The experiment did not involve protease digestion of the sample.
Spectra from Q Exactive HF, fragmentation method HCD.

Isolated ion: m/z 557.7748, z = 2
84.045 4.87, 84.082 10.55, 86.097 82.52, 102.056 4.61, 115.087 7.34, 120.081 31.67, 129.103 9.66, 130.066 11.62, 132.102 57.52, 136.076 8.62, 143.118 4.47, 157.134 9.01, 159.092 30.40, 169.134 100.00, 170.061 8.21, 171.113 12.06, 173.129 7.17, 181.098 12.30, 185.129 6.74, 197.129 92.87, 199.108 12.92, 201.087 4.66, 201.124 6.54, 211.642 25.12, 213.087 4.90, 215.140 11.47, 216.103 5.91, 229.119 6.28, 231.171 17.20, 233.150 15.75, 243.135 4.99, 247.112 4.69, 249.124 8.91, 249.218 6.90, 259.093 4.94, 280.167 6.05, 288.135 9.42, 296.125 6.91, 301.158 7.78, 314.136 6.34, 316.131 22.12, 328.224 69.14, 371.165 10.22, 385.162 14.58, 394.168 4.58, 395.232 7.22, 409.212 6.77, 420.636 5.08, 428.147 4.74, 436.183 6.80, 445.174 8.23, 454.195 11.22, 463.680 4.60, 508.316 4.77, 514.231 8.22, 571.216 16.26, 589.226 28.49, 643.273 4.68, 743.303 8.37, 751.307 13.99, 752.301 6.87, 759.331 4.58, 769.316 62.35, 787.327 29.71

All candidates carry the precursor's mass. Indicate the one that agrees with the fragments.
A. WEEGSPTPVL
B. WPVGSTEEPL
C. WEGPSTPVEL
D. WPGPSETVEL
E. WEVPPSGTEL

Best fit: A
b and y ions matched in the spectrum: 7 for A, 1 for B, 2 for C, 1 for D and 2 for E.

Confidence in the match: 99%
Peak annotations: 84.045: imm. E-H2O, 86.097: imm. L/I, 102.056: imm. E, 132.102: y1, 159.092: imm. W, 169.134: internal PV-CO, 171.113: internal PT-CO, 181.098: internal PT-H2O, 197.129: internal PV, 199.108: internal PT, 231.171: y2, 259.093: internal EE, 288.135: a2, 316.131: b2, 328.224: y3, 395.232: internal PTPV, 445.174: b3, 508.316: y5-H2O, 571.216: b5-H2O, 589.226: b5, 759.331: a7, 769.316: b7-H2O, 787.327: b7